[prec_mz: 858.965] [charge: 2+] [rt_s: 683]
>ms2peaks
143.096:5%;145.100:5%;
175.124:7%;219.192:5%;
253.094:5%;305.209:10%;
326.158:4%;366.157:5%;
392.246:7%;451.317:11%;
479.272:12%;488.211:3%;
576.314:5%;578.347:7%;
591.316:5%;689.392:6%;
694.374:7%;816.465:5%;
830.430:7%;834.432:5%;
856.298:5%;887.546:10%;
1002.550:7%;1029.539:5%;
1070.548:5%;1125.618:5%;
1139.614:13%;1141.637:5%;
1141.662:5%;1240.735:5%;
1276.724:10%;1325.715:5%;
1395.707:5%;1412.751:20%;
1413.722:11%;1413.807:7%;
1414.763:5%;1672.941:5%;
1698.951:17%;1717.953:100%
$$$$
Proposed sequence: [+304.2054]-SSVHDVVLVGGSTR (99%)
PTMs: an iTRAQ 8-plex tag on the N-terminus | Molecular formula: C66[13C]7H125N22[15N]O24 | Cleavages seen: 8 of 13 | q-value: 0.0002
Labelled peaks:
576.314: y6
689.392: y7
887.546: y9
1002.550: y10
1139.614: y11
1325.715: y13
392.246: b1
479.272: b2
578.347: b3
830.430: b5
1141.662: b8
1240.735: b9

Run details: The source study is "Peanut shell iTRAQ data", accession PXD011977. Sample source (organism): Arachis hypogaea. Experimental condition: run type: fraction series; material: shell; extract: high-pH reversed-phase peptide fraction; itraq channels: mixed treatment conditions. Digestion of the proteins employed trypsin. Which instrument? TripleTOF 5600.